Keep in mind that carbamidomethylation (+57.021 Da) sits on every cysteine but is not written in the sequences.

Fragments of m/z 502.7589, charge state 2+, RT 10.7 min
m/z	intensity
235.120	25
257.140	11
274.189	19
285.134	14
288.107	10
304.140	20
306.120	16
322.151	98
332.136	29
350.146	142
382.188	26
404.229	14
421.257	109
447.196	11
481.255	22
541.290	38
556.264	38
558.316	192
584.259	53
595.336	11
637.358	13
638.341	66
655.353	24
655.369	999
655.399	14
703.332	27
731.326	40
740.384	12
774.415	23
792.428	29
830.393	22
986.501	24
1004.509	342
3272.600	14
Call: [Gln->pyro-Glu]-QTHPHFVR (confidence 99%)
Chemical formula: C46H65N15O11 | Calculated mass: 1003.4988 Da | Error: +4.4 ppm | Cleavages seen: 6 of 7 | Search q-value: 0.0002 | Measured neutral mass: 1003.503 Da | Stretches of unproven order: Q1-T2
Fragment matches: 235.120 int HP | 257.140 int HF-28 | 274.189 y2 | 285.134 int HF | 322.151 a3 | 332.136 b3-18 | 350.146 b3 | 382.188 int PHF | 404.229 y3-17 | 421.257 y3 | 447.196 b4 | 481.255 int PHFV | 541.290 y4-17 | 556.264 a5 | 558.316 y4 | 584.259 b5 | 638.341 y5-17 | 655.369 y5 | 703.332 a6 | 731.326 b6 | 792.428 y6 | 830.393 b7 | 1004.509 precursor

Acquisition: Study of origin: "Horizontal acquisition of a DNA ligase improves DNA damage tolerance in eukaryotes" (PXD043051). The biological source of the sample is Adineta vaga. Sample conditions: material: whole animal soluble protein extract. Protein cleavage by trypsin. Instrument used: timsTOF Pro.